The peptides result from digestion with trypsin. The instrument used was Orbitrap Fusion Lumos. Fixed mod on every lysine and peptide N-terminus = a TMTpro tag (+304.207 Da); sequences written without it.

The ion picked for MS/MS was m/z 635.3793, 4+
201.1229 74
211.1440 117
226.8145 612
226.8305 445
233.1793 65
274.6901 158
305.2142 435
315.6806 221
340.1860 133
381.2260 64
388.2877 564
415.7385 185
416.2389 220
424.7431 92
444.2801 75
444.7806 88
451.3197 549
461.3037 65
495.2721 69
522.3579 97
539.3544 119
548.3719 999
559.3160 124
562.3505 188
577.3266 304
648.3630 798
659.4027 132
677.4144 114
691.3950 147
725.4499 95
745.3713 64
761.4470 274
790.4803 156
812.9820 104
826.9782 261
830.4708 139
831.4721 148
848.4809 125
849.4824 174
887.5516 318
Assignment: NGTAISLEEKPLEPK - almost certain, 99%
PTMs: only the fixed ones; Calculated mass: 2537.4886 Da; Precursor mass error: -0.2 ppm; Share of listed intensity explained: 59%; Bonds covered: 8 of 14; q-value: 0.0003; Precursor neutral mass: 2537.488 Da; Order taken from the database: N1-T3, L7-K10, P11-L12
Labelled peaks: y1 at 451.3197; y2 at 548.3719; y2^2+ at 274.6901; y3 at 677.4144; y5 at 887.5516; y5^2+ at 444.2801; b3 at 577.3266; b4 at 648.3630; b5 at 761.4470; b6 at 848.4809; y3-H2O at 659.4027; b3-H2O at 559.3160; b6-H2O at 830.4708; int IS at 201.1229; int PL at 211.1440; int PLE at 340.1860; int EK at 562.3505; int EEK at 691.3950; cleaved tag at 305.2142; b6-H2O 13C at 831.4721